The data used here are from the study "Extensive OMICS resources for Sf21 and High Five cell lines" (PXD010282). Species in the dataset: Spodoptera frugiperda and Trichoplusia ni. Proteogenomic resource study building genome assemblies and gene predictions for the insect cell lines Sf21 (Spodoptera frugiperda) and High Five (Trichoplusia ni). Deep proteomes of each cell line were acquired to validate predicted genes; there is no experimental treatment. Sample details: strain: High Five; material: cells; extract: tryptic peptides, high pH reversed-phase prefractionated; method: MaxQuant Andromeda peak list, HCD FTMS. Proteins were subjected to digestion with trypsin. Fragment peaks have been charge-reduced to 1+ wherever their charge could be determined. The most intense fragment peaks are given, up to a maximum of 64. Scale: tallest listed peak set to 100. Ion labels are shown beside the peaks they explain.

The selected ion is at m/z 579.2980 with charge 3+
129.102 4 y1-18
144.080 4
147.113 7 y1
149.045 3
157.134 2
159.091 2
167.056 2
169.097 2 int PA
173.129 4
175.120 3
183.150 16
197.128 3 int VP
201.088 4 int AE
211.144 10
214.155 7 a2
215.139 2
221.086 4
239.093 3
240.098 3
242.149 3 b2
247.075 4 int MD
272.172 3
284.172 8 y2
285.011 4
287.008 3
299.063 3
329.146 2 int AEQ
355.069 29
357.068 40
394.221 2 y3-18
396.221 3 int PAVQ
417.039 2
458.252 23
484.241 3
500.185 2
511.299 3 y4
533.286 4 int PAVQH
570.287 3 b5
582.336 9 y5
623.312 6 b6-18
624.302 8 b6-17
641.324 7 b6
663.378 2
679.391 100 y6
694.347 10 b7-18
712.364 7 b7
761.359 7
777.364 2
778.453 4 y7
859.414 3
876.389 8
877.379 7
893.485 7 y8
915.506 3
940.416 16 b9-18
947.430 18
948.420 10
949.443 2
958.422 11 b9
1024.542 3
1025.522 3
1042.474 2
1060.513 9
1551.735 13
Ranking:
1) QLAEQAAMDVPAVQHK, 99%
Calculated monoisotopic mass: 1734.8723 Da
Error: -0.1 ppm
Matched intensity: 48%
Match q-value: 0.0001
Protein match: Laminin subunit gamma-1 (LOC113499965, A0A7E5W6Z5)
Residues whose order the peaks leave open: Q1-L2, A3-Q5, V13-Q14